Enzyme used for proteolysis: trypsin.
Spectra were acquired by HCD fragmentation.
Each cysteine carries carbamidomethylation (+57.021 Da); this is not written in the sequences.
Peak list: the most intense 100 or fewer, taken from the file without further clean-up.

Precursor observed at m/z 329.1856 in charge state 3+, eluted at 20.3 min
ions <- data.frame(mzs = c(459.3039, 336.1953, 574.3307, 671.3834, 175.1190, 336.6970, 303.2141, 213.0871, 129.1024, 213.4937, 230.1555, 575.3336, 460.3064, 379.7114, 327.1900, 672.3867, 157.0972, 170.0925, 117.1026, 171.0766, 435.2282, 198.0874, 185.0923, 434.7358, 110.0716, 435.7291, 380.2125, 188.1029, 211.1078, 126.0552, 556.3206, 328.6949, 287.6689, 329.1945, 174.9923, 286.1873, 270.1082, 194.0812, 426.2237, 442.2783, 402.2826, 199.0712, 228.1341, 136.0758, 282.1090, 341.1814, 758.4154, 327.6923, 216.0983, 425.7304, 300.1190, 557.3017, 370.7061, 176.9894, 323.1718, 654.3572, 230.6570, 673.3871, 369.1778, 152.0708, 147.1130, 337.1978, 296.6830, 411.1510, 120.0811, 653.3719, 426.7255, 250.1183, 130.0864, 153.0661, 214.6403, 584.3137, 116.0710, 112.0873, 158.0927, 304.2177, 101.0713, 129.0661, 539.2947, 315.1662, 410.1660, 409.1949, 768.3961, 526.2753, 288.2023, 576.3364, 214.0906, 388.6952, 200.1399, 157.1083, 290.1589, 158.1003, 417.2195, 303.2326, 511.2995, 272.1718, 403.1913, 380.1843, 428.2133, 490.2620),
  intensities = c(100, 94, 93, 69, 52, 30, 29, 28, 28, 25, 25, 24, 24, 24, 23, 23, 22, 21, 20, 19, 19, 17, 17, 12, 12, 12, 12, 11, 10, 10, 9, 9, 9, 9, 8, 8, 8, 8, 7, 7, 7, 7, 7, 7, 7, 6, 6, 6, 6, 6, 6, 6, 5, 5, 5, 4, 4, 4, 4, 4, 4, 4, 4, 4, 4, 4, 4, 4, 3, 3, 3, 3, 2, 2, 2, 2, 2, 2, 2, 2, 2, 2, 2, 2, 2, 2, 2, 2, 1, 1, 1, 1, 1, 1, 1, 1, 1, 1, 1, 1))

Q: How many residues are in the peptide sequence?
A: 9 amino acid residues.

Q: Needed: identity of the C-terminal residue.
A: Arginine, written R.

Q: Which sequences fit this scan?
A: VQSPDGVKR (0.99)

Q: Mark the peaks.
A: 101.0713 imm. Q, 112.0873 imm. R-NH3, 129.1024 int(GV-CO), 157.0972 int(GV), 157.1083 y1-H2O, 158.0927 y1-NH3, 158.1003 int(GV) 13C, 175.1190 y1, 185.0923 int(SP), 188.1029 int(QS-CO), 198.0874 int(QS-H2O), 200.1399 a2, 211.1078 b2-NH3, 213.0871 int(PD), 214.0906 int(PD) 13C, 216.0983 int(QS), 228.1341 b2, 230.1555 y4++, 230.6570 y4++ 13C, 270.1082 int(PDG), 282.1090 int(SPD-H2O), 286.1873 y2-NH3, 287.6689 y5++, 300.1190 int(SPD), 303.2141 y2, 304.2177 y2 13C, 315.1662 b3, 327.1900 y6-H2O++, 327.6923 y6-H2O++ 13C, 336.1953 y6++, 336.6970 y6++ 13C, 337.1978 y6++ 13C2, 369.1778 int(PDGV), 370.7061 y7-H2O++, 379.7114 y7++, 380.2125 y7++ 13C, 402.2826 y3, 434.7358 y8-H2O++, 435.2282 y8-NH3++, 435.7291 y8-NH3++ 13C, 442.2783 y4-NH3, 459.3039 y4, 460.3064 y4 13C, 556.3206 y5-H2O, 557.3017 y5-NH3, 574.3307 y5, 575.3336 y5 13C, 576.3364 y5 13C2, 653.3719 y6-H2O, 654.3572 y6-NH3, 671.3834 y6, 672.3867 y6 13C, 673.3871 y6 13C2, 758.4154 y7

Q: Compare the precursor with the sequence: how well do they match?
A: The m/z should be 329.1857 in theory, so the error is -0.3 ppm.

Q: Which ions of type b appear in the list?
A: b2 and b3.

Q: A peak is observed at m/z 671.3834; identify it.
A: That's y6 at m/z 671.3834, in other words the last 6 residues (PDGVKR), charge 1+.